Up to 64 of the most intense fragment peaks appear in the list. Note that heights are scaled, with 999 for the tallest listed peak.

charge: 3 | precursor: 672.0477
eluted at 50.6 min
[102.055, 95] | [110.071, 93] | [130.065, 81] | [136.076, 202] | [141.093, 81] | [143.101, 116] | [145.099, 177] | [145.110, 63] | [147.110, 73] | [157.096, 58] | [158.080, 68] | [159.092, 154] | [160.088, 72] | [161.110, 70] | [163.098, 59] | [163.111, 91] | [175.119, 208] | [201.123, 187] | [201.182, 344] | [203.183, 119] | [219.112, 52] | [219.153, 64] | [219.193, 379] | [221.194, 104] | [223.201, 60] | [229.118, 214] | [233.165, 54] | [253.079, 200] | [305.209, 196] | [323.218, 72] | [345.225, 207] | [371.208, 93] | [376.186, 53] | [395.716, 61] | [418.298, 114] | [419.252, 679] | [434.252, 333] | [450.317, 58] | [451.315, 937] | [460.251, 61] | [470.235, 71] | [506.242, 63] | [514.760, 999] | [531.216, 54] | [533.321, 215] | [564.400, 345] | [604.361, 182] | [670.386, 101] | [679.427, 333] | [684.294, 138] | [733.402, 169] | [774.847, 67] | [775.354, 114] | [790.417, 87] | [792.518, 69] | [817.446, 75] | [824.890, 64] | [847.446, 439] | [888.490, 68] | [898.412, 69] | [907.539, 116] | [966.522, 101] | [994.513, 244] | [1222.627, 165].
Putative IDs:
#1 (itraq8)-EVAEGGFLDIDIK(itraq8) (secure, 99%)
Chemical formula: C77[13C]14H148N20[15N]2O28
Calculated mass: 2013.1244 Da
Error: -1.5 ppm
Share of listed intensity explained: 36%
Backbone bonds with an ion: 12 of 12
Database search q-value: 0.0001
Protein: GOLD domain-containing protein (C7M84_006378, A0A3R7MFM8)
Measured neutral mass: 2013.121 Da
Order not shown by the fragments: none
Fragment assignments:
- immonium E, 102.06
- int(FLD), 376.19
- b1, 434.25
- y1, 451.32
- b2, 533.32
- y2, 564.40
- b3, 604.36
- y3, 679.43
- b4, 733.40
- b5, 790.42
- y4, 792.52
- b6, 847.45
- y5, 907.54
- a7, 966.52
- b7, 994.51
- b9, 1222.63

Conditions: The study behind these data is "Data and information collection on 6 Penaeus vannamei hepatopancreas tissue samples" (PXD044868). The sample under study is from Penaeus vannamei. Sample details: material: hepatopancreas; treatment: white spot syndrome virus infection; time: 12 h post infection. The sample was digested using trypsin. Mass spectrometer: Q Exactive HF.